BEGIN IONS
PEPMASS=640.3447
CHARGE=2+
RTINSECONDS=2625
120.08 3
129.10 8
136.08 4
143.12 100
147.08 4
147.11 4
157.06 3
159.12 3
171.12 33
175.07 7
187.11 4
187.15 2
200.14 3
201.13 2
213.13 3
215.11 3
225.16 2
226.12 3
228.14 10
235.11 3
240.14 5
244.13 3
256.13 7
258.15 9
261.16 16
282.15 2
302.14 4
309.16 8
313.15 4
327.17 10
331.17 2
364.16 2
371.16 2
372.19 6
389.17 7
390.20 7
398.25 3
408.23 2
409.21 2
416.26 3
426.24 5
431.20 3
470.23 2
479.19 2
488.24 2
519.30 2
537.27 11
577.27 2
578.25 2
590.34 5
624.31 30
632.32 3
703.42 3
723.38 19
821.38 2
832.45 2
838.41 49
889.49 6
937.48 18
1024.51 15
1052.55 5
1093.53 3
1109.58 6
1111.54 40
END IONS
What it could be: {"[Carbamidomethyl]-LGYGEIATVSGR": "probable"}
Modifications: carbamidomethylation on the N-terminus
Matched intensity: 34%
Bonds covered: 6 of 11
Neutral mass: 1278.675 Da
Order taken from the database: G4-E5, T8-R12
Fragment matches: 136.08 is Imm-Y, 143.12 is a(1), 171.12 is b(1), 200.14 is a(2), 226.12 is internal VSG-H2O, 228.14 is b(2), 244.13 is internal VSG, 519.30 is y(5), 577.27 is b(5), 590.34 is y(6), 703.42 is y(7), 889.49 is y(9), 1052.55 is y(10), 1109.58 is y(11)

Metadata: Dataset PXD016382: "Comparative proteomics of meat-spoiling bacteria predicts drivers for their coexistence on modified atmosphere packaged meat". Experimental condition: material: bacterial cells; medium: meat simulation medium; time: exponential growth phase. Protease for the digest: trypsin. Fragmentation: HCD; instrument: Q Exactive HF-X.